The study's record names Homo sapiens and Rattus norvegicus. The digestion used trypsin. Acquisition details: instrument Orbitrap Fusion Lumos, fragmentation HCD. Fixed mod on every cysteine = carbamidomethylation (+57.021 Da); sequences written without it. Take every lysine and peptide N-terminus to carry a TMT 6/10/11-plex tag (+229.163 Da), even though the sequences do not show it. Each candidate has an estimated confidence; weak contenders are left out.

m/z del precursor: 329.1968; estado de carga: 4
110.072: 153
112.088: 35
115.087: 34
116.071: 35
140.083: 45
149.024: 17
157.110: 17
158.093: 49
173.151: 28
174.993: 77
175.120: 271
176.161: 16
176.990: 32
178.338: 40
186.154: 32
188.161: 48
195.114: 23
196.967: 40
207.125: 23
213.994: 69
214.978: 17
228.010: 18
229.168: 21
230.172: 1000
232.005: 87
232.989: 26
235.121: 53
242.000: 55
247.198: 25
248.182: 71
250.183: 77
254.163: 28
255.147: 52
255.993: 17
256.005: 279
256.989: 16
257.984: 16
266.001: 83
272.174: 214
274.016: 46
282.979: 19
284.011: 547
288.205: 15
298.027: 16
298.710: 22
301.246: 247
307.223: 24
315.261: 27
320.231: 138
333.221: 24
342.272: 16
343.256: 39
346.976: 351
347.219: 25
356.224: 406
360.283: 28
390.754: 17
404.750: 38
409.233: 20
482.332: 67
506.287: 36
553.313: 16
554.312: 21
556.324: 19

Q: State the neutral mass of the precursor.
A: Subtract 1.00728 from the m/z and multiply the result by 4: 1312.758 Da.

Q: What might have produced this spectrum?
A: IRPDPPHPR
Match confidence: confident, 99%

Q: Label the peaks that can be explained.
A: 230.17 -> tag ion, 356.22 -> b4^2, 175.12 -> y1, 272.17 -> y2, 110.07 -> imm. H, 250.18 -> b2^2, 482.33 -> b2-NH3, 255.15 -> y2-NH3, 158.09 -> y1-NH3, 343.26 -> b1, 404.75 -> b5^2, 506.29 -> y4, 112.09 -> imm. R-NH3, 254.16 -> y2-H2O, 315.26 -> a1, 347.22 -> b4-H2O^2, 298.71 -> b3^2, 409.23 -> y3, 157.11 -> y1-H2O